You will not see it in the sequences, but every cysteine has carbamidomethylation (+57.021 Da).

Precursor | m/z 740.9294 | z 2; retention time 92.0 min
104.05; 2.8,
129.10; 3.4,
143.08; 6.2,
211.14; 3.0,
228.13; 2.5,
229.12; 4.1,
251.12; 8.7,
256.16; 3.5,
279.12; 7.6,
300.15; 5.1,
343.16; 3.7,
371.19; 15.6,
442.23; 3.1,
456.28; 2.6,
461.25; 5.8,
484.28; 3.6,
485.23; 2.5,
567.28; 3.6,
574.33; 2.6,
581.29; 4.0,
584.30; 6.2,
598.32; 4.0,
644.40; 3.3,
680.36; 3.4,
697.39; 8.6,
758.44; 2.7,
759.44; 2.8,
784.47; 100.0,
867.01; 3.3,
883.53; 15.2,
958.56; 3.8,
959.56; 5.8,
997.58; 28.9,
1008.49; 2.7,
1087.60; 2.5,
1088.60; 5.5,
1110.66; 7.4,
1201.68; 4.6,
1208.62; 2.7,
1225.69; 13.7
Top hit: AAIDLNVPLITNAR
Reliability: confident, 99%
Mods: none; Elemental formula: C65H113N19O20; Monoisotopic mass: 1479.8409 Da; Mass error: +2.2 ppm; Explained intensity: 76%; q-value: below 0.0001; Residues the ladder does not order: P8-L9, T11-R14
Identified fragments:
- 143.08: b2
- 211.14: int PL
- 228.13: int LN
- 229.12: int ID
- 256.16: b3
- 300.15: int AID
- 343.16: int DLN
- 371.19: b4
- 442.23: int DLNV
- 461.25: y4
- 484.28: b5
- 574.33: y5
- 581.29: b6-NH3
- 598.32: b6
- 680.36: b7-NH3
- 697.39: b7
- 784.47: y7
- 883.53: y8
- 997.58: y9
- 1110.66: y10
- 1225.69: y11
Probably co-isolated: MFLESINPSLISK (2+), giving b2 279.12, y6 644.40, y7 758.44, y9 958.56, y10 1087.60

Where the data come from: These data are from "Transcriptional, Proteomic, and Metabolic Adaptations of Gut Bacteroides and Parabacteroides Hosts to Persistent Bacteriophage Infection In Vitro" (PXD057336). Proteins were digested with trypsin. These are HCD spectra acquired on Orbitrap Exploris 480.